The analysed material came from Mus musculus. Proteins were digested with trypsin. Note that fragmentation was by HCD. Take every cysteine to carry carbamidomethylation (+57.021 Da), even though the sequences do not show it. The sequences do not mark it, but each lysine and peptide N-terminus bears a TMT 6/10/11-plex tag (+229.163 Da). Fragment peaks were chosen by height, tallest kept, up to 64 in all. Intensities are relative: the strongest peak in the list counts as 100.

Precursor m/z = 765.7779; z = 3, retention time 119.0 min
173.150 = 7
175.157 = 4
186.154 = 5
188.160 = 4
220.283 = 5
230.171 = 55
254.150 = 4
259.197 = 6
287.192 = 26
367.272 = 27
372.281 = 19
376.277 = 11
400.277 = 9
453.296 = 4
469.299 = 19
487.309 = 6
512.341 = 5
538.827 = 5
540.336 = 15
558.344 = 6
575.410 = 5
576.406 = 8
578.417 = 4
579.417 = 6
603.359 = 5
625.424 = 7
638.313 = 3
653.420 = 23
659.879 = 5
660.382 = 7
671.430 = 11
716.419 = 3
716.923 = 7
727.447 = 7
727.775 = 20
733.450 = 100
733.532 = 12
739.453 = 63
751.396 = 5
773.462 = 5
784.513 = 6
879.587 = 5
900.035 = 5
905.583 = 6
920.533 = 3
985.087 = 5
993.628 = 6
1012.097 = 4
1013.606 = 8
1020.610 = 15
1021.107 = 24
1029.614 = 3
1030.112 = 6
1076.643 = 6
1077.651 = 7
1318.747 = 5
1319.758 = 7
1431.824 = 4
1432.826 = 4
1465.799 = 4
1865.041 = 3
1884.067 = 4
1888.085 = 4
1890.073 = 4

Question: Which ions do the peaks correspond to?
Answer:
376.277: y1 +K
733.532: y2 +K
367.272: y2++
905.583: y4 +GD
453.296: y4++
1076.643: y6 +GN
538.827: y6++
1318.747: y8 +NQ
659.879: y8++
1431.824: y9 +L
716.419: y9++
287.192: b1 +G
400.277: b2 +I
638.313: b4 +S[Phospho]A
751.396: b5 +L
469.299: b3-H3PO4
540.336: b4-H3PO4
653.420: b5-H3PO4
879.587: b7-H3PO4
993.628: b8-H3PO4
259.197: a1
372.281: a2
230.171: tag ion
660.382: y8++ isotope
1077.651: y6 isotope
1319.758: y8 isotope
1432.826: y9 isotope

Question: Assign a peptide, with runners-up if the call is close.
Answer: GIS[Phospho]ALLLNQGNGDKK - 0.99

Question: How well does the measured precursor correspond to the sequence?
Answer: The error is +6.6 ppm, given a calculated m/z of 765.7729.

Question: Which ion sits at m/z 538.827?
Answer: You are looking at y6++ at m/z 538.827, which corresponds to the last 6 residues (GNGDKK), charge 2+.

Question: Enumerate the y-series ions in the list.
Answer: y1, y2, y4, y6, y8 and y9.

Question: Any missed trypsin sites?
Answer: 1 (after K14).